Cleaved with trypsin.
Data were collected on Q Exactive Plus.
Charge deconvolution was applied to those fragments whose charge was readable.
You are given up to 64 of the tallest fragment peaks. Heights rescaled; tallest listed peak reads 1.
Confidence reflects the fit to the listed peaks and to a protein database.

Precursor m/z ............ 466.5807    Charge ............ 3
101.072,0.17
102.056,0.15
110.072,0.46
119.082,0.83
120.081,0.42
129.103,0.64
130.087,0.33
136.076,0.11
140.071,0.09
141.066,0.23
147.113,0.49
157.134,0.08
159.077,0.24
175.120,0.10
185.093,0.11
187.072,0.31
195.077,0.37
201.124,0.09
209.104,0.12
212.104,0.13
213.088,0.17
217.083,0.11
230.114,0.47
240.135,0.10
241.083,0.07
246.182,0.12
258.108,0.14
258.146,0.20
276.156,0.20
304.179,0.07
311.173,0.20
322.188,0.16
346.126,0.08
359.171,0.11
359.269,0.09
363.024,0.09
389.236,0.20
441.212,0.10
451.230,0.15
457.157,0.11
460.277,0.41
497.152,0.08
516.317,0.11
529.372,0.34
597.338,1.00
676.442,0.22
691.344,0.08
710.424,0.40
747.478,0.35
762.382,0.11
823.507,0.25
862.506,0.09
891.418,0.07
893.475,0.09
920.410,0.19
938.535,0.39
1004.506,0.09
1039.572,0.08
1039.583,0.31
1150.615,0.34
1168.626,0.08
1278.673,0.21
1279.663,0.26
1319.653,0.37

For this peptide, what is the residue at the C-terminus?
Lysine, K.

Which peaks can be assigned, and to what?
147.113 is y1 +K; 276.156 is y2 +E; 460.277 is y4 +AI; 597.338 is y5 +H; 710.424 is y6 +L; 823.507 is y7 +L; 938.535 is y8 +D; 1039.583 is y9 +T; 1168.626 is y10 +E; 230.114 is b2 +TQ; 129.103 is y1-H2O; 130.087 is y1-NH3; 258.146 is y2-H2O; 1150.615 is y10-H2O; 1278.673 is y11-H2O; 1279.663 is y11-NH3; 212.104 is b2-H2O; 213.088 is b2-NH3; 209.104 is internal HA; 217.083 is internal TD; 258.108 is internal QE; 322.188 is internal LHA; 346.126 is internal ETD; 451.230 is internal HAIE; 101.072 is imm. Q; 102.056 is imm. E; 110.072 is imm. H

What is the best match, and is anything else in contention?
1. TQETDLLHAIEK (prob. 99%)